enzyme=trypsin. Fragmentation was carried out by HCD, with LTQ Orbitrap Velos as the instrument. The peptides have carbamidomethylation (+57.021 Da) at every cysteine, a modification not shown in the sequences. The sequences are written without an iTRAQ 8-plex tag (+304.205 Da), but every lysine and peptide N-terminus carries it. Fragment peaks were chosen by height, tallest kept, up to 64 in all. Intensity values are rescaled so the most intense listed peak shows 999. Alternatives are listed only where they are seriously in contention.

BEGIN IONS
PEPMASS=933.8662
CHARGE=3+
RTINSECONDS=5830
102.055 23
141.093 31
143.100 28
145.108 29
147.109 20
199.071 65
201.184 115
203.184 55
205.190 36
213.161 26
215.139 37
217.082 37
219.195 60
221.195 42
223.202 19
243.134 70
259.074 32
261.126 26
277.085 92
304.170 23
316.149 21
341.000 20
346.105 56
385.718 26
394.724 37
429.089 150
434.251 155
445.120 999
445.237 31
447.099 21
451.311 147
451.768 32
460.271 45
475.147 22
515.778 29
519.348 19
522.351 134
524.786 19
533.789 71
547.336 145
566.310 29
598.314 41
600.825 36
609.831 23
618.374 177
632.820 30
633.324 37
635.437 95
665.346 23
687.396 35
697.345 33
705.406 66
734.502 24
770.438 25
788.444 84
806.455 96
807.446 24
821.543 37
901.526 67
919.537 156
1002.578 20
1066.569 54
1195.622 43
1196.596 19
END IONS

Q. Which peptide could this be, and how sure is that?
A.
1. EIASTLM(ox)ESEVLEILSVLAK - 99%

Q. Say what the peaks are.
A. b3 (618.374), b6 (919.537), b1 (434.251), y1 (451.311), b2 (547.336), y2 (522.351), b5 (806.455), y3 (635.437), b5-H2O (788.444), b6-H2O (901.526), b4 (705.406), b7 (1066.569), b8 (1195.622), y5 (821.543), b4-H2O (687.396), y4 (734.502), b5 isotope (807.446), imm(E) (102.055), int SEV (316.149), b7-CH4SO (1002.578), a2 (519.348)

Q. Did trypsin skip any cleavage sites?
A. Missed cleavages: none.

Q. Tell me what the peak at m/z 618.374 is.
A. That peak, m/z 618.374, is b3: the first 3 residues (EIA), charge 1+.